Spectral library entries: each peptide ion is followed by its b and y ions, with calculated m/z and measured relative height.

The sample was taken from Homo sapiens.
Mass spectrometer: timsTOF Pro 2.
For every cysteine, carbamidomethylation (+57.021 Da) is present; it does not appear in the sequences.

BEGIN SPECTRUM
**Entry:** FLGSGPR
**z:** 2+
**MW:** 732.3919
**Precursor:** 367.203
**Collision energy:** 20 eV
       MZ    I(rel)       ion
-----------------------------
  261.160        12       b2+
  329.193        15       y3+
  416.225        12       y4+
  473.247       100       y5+
  586.331        20       y6+
END SPECTRUM

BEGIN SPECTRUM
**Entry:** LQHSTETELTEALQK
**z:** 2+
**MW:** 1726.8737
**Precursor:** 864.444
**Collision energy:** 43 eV
       MZ    I(rel)       ion
-----------------------------
  379.209        70       b3+
  459.293        74       y4+
  588.335        59       y5+
  696.331        48       b6+
  797.379       100       b7+
  931.509         8       y8+
 1349.679        67      y12+
END SPECTRUM

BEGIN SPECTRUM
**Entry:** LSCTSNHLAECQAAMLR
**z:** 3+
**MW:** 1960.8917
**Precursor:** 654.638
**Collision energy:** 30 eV
       MZ    I(rel)       ion
-----------------------------
  425.207        64      y7++
  490.281        61       y4+
  557.253        61     b10++
  561.318        57       y5+
  637.269        59     b11++
  650.318        51     y11++
  689.376        96       y6+
  750.856        30     y13++
  800.336        62       b7+
  801.380        54     y14++
  849.407       100       y7+
  881.395        42     y15++
  913.420         6       b8+
  924.911        65     y16++
  978.450        35       y8+
  984.457        27       b9+
 1049.487        48       y9+
 1162.571        44      y10+
 1273.530        37      b11+
 1500.705        37      y13+
END SPECTRUM

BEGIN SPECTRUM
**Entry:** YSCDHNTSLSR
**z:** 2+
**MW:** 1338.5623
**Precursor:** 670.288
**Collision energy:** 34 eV
       MZ    I(rel)       ion
-----------------------------
  462.267        58       y4+
  563.315        80       y5+
  663.219        75       b5+
  677.358        37       y6+
  814.417       100       y7+
  929.444        46       y8+
 1078.426        39       b9+
END SPECTRUM

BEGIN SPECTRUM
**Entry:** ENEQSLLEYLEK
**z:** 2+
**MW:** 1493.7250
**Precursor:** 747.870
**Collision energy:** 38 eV
       MZ    I(rel)       ion
-----------------------------
  244.093        16       b2+
  276.155        13       y2+
  373.135        44       b3+
  389.239        20       y3+
  552.303        82       y4+
  588.226        13       b5+
  681.345        62       y5+
  701.310        20       b6+
  794.429       100       y6+
  907.513        32       y7+
  943.437        19       b8+
  994.546        44       y8+
 1122.604        32       y9+
 1251.647        16      y10+
 1365.690        19      y11+
END SPECTRUM

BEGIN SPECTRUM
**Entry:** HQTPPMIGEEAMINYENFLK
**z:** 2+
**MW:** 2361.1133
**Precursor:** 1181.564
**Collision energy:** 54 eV
       MZ    I(rel)       ion
-----------------------------
  367.172       100       b3+
  521.308        80       y4+
  692.318        97       b6+
  927.457        87       y7+
  991.467        82       b9+
END SPECTRUM

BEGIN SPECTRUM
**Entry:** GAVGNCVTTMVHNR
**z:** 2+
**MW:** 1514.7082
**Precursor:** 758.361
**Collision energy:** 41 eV
       MZ    I(rel)       ion
-----------------------------
  426.221        64       y3+
  525.289        30       y4+
  559.229        21       b6+
  656.330        24       y5+
  757.377       100       y6+
  858.425        46       y7+
  957.493        21       y8+
 1117.524        25       y9+
 1288.589        41      y11+
END SPECTRUM

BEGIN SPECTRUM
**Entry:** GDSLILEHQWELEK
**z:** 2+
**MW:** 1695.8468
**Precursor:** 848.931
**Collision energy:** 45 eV
       MZ    I(rel)       ion
-----------------------------
  260.088        84       b3+
  373.172        72       b4+
  486.256        55       b5+
  518.282        77       y4+
  599.340        98       b6+
  704.361        44       y5+
  728.383        51       b7+
  832.420        44       y6+
  865.441         7       b8+
  969.479       100       y7+
  993.500        61       b9+
 1098.521        62       y8+
 1211.605        49       y9+
 1421.706        24      b12+
 1437.774         7      y11+
END SPECTRUM

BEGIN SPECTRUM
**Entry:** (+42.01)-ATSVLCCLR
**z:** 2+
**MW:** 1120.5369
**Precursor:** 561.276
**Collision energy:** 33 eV
       MZ    I(rel)       ion
-----------------------------
  302.135        38       b3+
  448.234        28       y3+
  608.264        47       y4+
  721.348       100       y5+
  820.417        20       y6+
  907.449        54       y7+
 1008.497        42       y8+
END SPECTRUM

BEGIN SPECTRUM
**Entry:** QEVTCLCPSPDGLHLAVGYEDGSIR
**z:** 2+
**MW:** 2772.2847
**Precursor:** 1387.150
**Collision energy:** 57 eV
       MZ    I(rel)       ion
-----------------------------
  432.257       100       y4+
  676.326        41       y6+
  731.339        98       b6+
  839.389        48       y7+
  896.411        57       y8+
 1179.600        35      y11+
 1429.743        34      y13+
END SPECTRUM

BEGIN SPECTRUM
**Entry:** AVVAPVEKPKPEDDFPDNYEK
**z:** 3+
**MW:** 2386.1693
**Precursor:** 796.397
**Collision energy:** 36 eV
       MZ    I(rel)       ion
-----------------------------
  270.181        48       b3+
  341.218       100       b4+
  553.262        25       y4+
  666.382        33       b7+
  684.783        24     y11++
  738.391        65     b14++
  765.341        23       y6+
  797.357        41     y13++
  811.925        18     b15++
  912.410        31       y7+
  925.926        36     y15++
 1023.986        65     y17++
 1056.518        42     b19++
 1059.505        30     y18++
 1109.039        40     y19++
 1142.464         8       y9+
 1158.573        28     y20++
 1271.506        12      y10+
 1368.559        26      y11+
 1496.654        16      y12+
END SPECTRUM

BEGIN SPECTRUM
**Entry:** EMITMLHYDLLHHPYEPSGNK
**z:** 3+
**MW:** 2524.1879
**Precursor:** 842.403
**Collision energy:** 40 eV
       MZ    I(rel)       ion
-----------------------------
  261.090        55       b2+
  374.174        48       b3+
  446.214        54      y8++
  475.222        50       b4+
  502.262        54       y5+
  514.743        41      y9++
  583.273        68     y10++
  606.263        48       b5+
  631.305        47       y6+
  696.357        89     y12++
  794.368        42       y7+
  817.895        64     b13++
  835.402        82     y14++
  856.406        55       b7+
  891.421       100       y8+
  903.932        54     y15++
  960.474        90     y16++
 1012.474        88     b16++
 1025.994        59     y17++
 1028.480        60       y9+
 1061.000        43     b17++
 1076.518        54     y18++
 1133.027        98     b19++
 1133.060        43     y19++
 1134.496        20       b9+
 1165.538        36      y10+
 1190.048        24     b20++
 1360.664        45      b11+
 1497.723        55      b12+
END SPECTRUM

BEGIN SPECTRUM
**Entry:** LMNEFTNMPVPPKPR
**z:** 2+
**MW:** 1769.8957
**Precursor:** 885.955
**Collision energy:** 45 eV
       MZ    I(rel)       ion
-----------------------------
  359.175        47       b3+
  488.217        35       b4+
  497.319        38       y4+
  594.372       100       y5+
  790.493        31       y7+
 1035.577        42       y9+
 1136.625        15      y10+
 1177.538        27      b10+
END SPECTRUM